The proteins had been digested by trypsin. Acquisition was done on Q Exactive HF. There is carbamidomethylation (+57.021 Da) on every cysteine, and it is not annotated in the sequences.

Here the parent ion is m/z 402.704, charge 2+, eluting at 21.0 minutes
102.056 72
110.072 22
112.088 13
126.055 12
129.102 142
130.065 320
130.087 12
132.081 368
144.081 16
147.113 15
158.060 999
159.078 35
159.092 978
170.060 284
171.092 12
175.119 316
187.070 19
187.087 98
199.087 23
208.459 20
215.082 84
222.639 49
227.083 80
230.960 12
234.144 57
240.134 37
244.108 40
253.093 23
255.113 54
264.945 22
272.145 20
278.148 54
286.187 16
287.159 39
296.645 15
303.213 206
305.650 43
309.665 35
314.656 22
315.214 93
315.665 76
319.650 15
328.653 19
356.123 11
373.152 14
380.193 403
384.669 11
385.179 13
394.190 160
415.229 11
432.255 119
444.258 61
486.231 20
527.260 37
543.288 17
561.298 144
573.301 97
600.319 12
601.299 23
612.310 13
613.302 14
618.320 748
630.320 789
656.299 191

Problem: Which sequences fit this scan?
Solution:
#1 WGEVTGR - high

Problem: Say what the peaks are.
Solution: 102.06 E immonium, 112.09 R-NH3 immonium, 159.09 W immonium, 175.12 y1+, 244.11 b2+, 272.15 y5-H2O++, 309.67 y6++, 373.15 b3+, 394.19 parent-NH3++, 415.23 y4-NH3+, 432.26 y4+, 543.29 y5-H2O+, 561.30 y5+, 601.30 y6-NH3+, 618.32 y6+

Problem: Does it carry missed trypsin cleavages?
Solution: None present.

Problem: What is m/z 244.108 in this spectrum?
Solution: m/z 244.108 is b2+: the first 2 residues (WG), charge 1+.

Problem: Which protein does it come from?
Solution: Isoform 1 of F-box/LRR-repeat protein 18 (FBXL18, Q96ME1-1), residues 668 to 674 (not unique: other genes encoding it, 1).

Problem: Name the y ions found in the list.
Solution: y1, y4, y5 and y6.